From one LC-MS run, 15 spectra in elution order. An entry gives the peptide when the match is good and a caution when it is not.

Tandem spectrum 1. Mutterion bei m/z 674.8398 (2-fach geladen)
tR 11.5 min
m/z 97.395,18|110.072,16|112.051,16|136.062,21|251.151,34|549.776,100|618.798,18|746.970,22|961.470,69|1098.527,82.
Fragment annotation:
961.470	y9
1098.527	y10
549.776	y10^2
251.151	b2
110.072	Imm-H
Best match: IHHGINEATNSR
Est. probability: 0.60
Neutral mass: 1347.665 Da

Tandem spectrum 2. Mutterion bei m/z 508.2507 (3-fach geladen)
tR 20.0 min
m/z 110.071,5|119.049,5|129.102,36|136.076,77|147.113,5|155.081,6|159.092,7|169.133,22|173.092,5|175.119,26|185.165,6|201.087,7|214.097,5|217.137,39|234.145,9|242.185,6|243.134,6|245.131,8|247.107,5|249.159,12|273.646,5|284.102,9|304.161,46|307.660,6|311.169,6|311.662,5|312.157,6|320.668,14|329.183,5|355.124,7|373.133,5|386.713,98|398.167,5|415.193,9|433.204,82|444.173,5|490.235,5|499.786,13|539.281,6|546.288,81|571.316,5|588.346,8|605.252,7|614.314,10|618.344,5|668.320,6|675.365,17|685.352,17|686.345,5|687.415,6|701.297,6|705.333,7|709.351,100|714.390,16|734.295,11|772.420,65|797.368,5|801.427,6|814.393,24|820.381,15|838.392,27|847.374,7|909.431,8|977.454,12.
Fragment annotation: no ion series assigned
Best match: no confident match
Neutral mass: 1521.730 Da

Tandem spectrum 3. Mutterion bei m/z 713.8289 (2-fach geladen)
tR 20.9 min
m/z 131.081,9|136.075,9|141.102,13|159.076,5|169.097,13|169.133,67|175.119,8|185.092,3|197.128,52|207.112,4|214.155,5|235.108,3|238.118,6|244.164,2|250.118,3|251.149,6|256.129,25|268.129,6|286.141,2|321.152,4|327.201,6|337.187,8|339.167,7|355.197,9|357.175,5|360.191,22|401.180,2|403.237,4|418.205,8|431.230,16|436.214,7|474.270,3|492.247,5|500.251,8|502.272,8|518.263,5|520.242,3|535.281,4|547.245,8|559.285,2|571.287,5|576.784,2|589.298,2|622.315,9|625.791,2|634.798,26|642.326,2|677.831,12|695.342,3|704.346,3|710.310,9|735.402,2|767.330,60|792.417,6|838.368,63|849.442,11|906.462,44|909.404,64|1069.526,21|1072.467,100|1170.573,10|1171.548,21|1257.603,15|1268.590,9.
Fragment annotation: no ion series assigned
Best match: unassigned
Neutral mass: 1425.643 Da
Several fragments fit a peptide of similar m/z: APSTYGGGLSVSSSR/2 at m/z 713.35, with b2 169.097, y1 175.119, b3 256.129, b4 357.175, y4 436.214, b5 520.242, y5 535.281, y6 622.315, y7 735.402, y8 792.417, y9 849.442, y10 906.462, y11 1069.526, y12 1170.573, y13 1257.603

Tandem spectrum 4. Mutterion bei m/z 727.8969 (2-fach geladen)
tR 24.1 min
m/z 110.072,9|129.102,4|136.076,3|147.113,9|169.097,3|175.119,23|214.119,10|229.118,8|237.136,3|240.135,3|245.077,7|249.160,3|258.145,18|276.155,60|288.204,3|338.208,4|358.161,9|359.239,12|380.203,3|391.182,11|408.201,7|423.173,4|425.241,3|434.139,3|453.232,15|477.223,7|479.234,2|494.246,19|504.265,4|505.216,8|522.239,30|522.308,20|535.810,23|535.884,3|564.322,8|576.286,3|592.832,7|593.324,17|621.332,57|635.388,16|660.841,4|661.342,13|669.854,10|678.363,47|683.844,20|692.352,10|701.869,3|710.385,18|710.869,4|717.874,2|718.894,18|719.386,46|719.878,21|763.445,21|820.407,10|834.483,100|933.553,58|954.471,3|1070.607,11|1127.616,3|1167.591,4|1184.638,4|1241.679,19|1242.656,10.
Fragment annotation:
175.119	y1
288.204	y2
359.239	y3
522.308	y4
635.388	y5
763.445	y6
834.483	y7
933.553	y8
1070.607	y9
535.810	y9^2
1127.616	y10
564.322	y10^2
1184.638	y11
592.832	y11^2
1241.679	y12
621.332	y12^2
678.363	y13^2
214.119	b2
522.239	b6
692.352	b8
820.407	b9
1167.591	b12
669.854	y13-NH3^2
505.216	b6-NH3
494.246	a6
718.894	p-H2O^2
719.386	p-NH3^2
237.136	internal HV
110.072	Imm-H
136.076	Imm-Y
Best match: VNGGGHVAQIYAIR
Est. probability: 0.99
Error: +0.2 ppm | Matched intensity: 67% | Neutral mass: 1453.779 Da | Residues whose order the peaks leave open: none

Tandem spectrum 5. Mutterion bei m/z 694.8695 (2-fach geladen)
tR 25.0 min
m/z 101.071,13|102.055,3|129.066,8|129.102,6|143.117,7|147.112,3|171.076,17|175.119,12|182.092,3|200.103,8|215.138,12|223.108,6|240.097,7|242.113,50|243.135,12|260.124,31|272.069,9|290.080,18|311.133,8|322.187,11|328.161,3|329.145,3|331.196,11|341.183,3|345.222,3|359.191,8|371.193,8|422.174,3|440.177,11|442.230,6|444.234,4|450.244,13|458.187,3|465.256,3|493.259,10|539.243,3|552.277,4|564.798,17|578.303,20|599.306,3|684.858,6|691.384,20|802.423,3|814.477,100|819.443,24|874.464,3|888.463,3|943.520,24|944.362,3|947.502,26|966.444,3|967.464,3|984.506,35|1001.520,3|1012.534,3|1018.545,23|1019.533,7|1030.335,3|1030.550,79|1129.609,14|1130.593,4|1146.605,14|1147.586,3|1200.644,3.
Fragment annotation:
175.119	y1
322.187	y2
450.244	y3
578.303	y4
691.384	y5
819.443	y6
947.502	y7
1018.545	y8
1146.605	y9
243.135	b2
371.193	b3
442.230	b4
802.423	y6-NH3
1001.520	y8-NH3
552.277	b5-H2O
215.138	a2
311.133	internal EQA-H2O
328.161	internal QAQ
329.145	internal EQA
101.071	Imm-Q
102.055	Imm-E
Best match: LEQAQQLQQFR
Est. probability: 0.99
Error: +2.6 ppm | Matched intensity: 31% | Neutral mass: 1387.724 Da | Residues whose order the peaks leave open: L1-E2

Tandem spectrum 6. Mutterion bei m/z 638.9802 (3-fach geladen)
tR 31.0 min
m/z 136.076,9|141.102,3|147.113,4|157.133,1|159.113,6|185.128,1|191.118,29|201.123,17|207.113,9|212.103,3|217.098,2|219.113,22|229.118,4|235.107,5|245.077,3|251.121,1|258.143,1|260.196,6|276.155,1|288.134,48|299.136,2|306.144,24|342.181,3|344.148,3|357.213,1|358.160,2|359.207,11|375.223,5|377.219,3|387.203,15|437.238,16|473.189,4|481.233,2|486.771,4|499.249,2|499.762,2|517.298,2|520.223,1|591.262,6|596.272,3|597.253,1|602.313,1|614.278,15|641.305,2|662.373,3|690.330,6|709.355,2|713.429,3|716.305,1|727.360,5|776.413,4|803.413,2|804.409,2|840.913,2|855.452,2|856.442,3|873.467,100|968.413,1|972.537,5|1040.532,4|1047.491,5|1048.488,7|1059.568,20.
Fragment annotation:
147.113	y1
276.155	y2
517.298	y4
713.429	y6
357.213	y6^2
1040.532	y9
840.913	y14^2
235.107	b2
258.143	y2-H2O
217.098	b2-H2O
207.113	a2
136.076	Imm-Y
Best match: AYVEQHFPDDPVLQEK
Est. probability: 0.75
Neutral mass: 1913.919 Da
Another precursor seems to contribute: AFSVPNSTVDIK/2 at m/z 639.34, with b2 219.113, y2 260.196, b3 306.144, y3 375.223, y6 662.373, y7 776.413, y8 873.467, y9 972.537, y10 1059.568

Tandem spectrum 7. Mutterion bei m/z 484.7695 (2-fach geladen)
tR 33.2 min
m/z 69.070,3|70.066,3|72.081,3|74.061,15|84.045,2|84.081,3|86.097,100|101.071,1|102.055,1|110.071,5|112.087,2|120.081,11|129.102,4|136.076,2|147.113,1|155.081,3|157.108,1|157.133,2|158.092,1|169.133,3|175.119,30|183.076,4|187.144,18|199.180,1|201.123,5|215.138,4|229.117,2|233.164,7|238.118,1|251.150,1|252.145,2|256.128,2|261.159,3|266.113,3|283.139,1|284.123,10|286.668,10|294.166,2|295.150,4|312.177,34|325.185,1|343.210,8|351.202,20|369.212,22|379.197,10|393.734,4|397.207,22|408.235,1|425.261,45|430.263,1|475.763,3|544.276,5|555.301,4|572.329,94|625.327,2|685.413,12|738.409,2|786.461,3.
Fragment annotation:
175.119	y1
312.177	y2
425.261	y3
572.329	y4
286.668	y4^2
685.413	y5
343.210	y5^2
786.461	y6
393.734	y6^2
183.076	b2
284.123	b3
397.207	b4
544.276	b5
157.108	y1-H2O
158.092	y1-NH3
294.166	y2-H2O
295.150	y2-NH3
408.235	y3-NH3
555.301	y4-NH3
266.113	b3-H2O
379.197	b4-H2O
84.045	a1
155.081	a2
256.128	a3
369.212	a4
475.763	p-H2O^2
187.144	internal TI-CO
215.138	internal TI
233.164	internal IF-CO
251.150	internal LH
261.159	internal IF
74.061	Imm-T
86.097	Imm-L/I
101.071	Imm-Q
110.071	Imm-H
112.087	Imm-R-NH3
120.081	Imm-F
Best match: [-17.0265]-QATIFLHR
Est. probability: 0.99
Error: +0.5 ppm | Matched intensity: 89% | Neutral mass: 967.524 Da | Residues whose order the peaks leave open: Q1-A2

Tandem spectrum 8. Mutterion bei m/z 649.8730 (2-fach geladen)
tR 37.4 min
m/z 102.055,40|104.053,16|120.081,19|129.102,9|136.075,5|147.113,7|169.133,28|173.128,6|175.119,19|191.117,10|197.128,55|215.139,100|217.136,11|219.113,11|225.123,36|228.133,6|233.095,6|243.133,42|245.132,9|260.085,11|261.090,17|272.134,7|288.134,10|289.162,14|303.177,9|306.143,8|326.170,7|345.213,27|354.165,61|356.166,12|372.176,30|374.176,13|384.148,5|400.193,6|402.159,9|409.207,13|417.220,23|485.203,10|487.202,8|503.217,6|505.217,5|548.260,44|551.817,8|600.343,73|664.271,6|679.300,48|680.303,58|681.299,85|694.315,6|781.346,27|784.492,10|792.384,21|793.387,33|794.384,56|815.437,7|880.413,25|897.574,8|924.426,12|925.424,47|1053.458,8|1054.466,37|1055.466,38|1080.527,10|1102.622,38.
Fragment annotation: no ion series assigned
Best match: unidentified
Neutral mass: 1297.731 Da

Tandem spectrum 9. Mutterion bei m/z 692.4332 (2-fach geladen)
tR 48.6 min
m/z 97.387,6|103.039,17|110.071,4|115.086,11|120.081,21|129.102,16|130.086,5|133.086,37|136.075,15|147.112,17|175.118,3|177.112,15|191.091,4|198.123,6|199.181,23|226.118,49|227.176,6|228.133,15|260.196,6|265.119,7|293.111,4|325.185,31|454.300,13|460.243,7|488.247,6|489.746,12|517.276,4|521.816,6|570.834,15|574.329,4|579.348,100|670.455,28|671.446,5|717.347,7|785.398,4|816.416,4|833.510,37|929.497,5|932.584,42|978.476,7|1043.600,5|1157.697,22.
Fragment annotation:
147.112	y1
260.196	y2
670.455	y6
833.510	y7
932.584	y8
1157.697	y10
579.348	y10^2
227.176	b2
129.102	y1-H2O
130.086	y1-NH3
1043.600	y9-NH3
521.816	y9-H2O^2
570.834	y10-NH3^2
199.181	a2
198.123	internal PQ-CO
226.118	internal PQ
228.133	internal QV
325.185	internal PQV
488.247	internal PQVY
136.075	Imm-Y
Best match: ILPQVYPISIIK
Est. probability: 0.95
Error: -1.4 ppm | Matched intensity: 69% | Neutral mass: 1382.852 Da | Residues whose order the peaks leave open: P3-Q4, P7-I10

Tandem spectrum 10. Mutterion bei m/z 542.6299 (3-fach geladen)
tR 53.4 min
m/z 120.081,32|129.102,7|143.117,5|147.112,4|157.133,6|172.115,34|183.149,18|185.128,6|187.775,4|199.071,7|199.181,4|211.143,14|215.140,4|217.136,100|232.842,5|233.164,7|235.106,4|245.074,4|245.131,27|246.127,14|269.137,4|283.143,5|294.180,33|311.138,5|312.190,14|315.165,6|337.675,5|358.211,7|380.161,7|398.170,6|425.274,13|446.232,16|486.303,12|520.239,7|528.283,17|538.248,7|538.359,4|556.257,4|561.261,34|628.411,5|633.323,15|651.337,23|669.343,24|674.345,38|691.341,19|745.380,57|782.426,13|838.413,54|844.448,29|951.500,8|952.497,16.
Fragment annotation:
147.112	y1
446.232	y4
561.261	y5
674.345	y6
337.675	y6^2
745.380	y7
844.448	y8
245.074	b2
556.257	b5
669.343	b6
782.426	b7
129.102	y1-H2O
315.165	y3-NH3
538.248	b5-H2O
651.337	b6-H2O
294.180	internal PIT-H2O
312.190	internal PIT
425.274	internal PITL
538.359	internal PITLI
Best match: EDPITLIVALDNQGK
Est. probability: 0.99
Error: +0.4 ppm | Matched intensity: 41% | Neutral mass: 1624.868 Da | Residues whose order the peaks leave open: E1-D2, P3-T5, N12-G14

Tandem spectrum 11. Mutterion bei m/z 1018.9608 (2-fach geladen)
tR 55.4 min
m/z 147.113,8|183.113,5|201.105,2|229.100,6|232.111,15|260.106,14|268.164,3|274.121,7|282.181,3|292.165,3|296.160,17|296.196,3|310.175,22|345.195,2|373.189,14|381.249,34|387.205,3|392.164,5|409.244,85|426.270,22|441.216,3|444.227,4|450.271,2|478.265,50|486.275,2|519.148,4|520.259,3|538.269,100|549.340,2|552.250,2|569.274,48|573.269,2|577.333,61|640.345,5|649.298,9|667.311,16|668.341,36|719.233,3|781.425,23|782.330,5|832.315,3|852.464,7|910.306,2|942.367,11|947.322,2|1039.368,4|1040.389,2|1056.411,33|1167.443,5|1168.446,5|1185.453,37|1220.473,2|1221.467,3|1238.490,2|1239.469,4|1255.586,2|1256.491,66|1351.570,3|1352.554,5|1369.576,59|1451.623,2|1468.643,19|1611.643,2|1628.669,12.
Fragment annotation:
147.113	y1
310.175	y2
441.216	y3
538.269	y4
667.311	y5
942.367	y7
1056.411	y8
1185.453	y9
1256.491	y10
1369.576	y11
1468.643	y12
1628.669	y13
296.160	b3
409.244	b4
569.274	b5
668.341	b6
781.425	b7
852.464	b8
1255.586	b11
292.165	y2-H2O
520.259	y4-H2O
649.298	y5-H2O
1167.443	y9-H2O
1238.490	y10-H2O
1239.469	y10-NH3
1351.570	y11-H2O
1352.554	y11-NH3
1451.623	y12-NH3
1611.643	y13-NH3
552.250	b5-NH3
268.164	a3
381.249	a4
640.345	a6
201.105	internal PM-CO
229.100	internal PM
232.111	internal C[+57.0215]V-CO
260.106	internal C[+57.0215]V
274.121	internal LC[+57.0215]
373.189	internal LC[+57.0215]V
387.205	internal LLC[+57.0215]
392.164	internal PMY
444.227	internal C[+57.0215]VLA
486.275	internal LLC[+57.0215]V
519.148	internal ENC[+57.0215]D
1168.446	y9-H2O+i
Best match: [-17.0265]-QALLC[+57.0215]VLAENC[+57.0215]DEPMYK
Est. probability: 0.99
Error: +0.8 ppm | Matched intensity: 81% | Neutral mass: 2035.907 Da | Residues whose order the peaks leave open: Q1-L3

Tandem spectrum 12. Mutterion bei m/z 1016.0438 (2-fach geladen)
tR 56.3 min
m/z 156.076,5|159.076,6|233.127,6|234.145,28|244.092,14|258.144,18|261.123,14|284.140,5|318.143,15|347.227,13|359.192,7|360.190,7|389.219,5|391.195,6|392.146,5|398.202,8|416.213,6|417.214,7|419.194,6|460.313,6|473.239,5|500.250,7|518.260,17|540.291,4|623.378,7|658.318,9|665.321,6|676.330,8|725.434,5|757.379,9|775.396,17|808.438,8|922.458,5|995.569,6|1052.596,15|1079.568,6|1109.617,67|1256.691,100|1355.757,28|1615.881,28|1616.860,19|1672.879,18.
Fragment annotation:
234.145	y2
347.227	y3
460.313	y4
623.378	y5
995.569	y9
1052.596	y10
1109.617	y11
1256.691	y12
1355.757	y13
1615.881	y15
808.438	y15^2
1672.879	y16
159.076	b2
258.144	b3
359.192	b4
416.213	b5
676.330	b7
775.396	b8
922.458	b9
398.202	b5-H2O
658.318	b7-H2O
757.379	b8-H2O
233.127	internal PY-CO
261.123	internal PY
318.143	internal GPY
360.190	internal PYV
417.214	internal GPYV
419.194	internal TGPY
Best match: TGVTGPYVFGGGLTTYLLSK
Est. probability: 0.99
Error: +0.3 ppm | Matched intensity: 81% | Neutral mass: 2030.073 Da | Residues whose order the peaks leave open: T1-G2, P6-Y7, G12-T15, S19-K20

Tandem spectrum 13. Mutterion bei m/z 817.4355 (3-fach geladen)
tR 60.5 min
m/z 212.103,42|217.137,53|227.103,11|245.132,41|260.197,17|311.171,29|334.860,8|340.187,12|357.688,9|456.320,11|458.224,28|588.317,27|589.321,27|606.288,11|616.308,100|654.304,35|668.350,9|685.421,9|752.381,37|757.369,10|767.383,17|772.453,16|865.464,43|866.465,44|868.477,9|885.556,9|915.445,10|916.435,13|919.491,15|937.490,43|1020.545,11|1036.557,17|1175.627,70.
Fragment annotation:
260.197	y2
589.321	y5
752.381	y6
865.464	y7
1175.627	y10
588.317	y10^2
245.132	b2
217.137	a2
311.171	internal PNV
340.187	internal LPE
458.224	internal EISQ
866.465	y7+i
Best match: MILPEISQLSYPNVLYVDDIK
Est. probability: 0.90
Error: +1.3 ppm | Matched intensity: 51% | Neutral mass: 2449.285 Da | Residues whose order the peaks leave open: M1-I2, L3-Y11, P12-V14, V17-D19, I20-K21

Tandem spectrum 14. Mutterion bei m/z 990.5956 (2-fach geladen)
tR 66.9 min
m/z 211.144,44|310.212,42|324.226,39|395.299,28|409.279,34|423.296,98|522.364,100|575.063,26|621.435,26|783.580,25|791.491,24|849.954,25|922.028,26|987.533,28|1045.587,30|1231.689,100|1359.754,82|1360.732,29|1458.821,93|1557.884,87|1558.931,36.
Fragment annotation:
1045.587	y11
1231.689	y13
1359.754	y14
1458.821	y15
1557.884	y16
211.144	b2
324.226	b3
423.296	b4
522.364	b5
621.435	b6
395.299	a4
310.212	internal PLV
409.279	internal PLVV
Best match: LPLVVVQSVEGVLAASSALK
Est. probability: 0.90
Error: +5.0 ppm | Matched intensity: 79% | Neutral mass: 1979.177 Da | Residues whose order the peaks leave open: L1-P2, S8-V9, E10-K20

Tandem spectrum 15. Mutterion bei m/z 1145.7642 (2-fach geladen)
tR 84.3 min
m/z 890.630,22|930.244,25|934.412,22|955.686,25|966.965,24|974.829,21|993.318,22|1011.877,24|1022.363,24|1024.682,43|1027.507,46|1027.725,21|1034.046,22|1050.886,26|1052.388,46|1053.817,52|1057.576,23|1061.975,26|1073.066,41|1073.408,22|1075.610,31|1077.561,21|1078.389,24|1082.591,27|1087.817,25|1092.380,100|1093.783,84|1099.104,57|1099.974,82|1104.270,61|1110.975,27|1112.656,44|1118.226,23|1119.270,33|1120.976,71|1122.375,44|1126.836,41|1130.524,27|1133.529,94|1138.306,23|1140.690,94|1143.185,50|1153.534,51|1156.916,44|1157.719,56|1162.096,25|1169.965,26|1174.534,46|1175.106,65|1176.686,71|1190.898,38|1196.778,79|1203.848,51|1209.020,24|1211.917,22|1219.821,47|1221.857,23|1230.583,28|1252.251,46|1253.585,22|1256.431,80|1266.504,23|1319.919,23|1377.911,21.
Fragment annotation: no ion series assigned
Best match: no peptide assigned
Neutral mass: 2289.514 Da

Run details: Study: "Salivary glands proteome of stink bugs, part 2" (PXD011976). The biological source of the sample is Nezara viridula. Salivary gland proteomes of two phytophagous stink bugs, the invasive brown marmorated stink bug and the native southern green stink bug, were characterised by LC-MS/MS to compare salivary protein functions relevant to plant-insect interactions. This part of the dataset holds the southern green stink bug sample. Sample details: material: salivary glands; sex and stage: mature female; extract: soluble protein extract, trypsin digest. Digestion: trypsin. The mass spectrometer used for acquisition was Q Exactive Plus.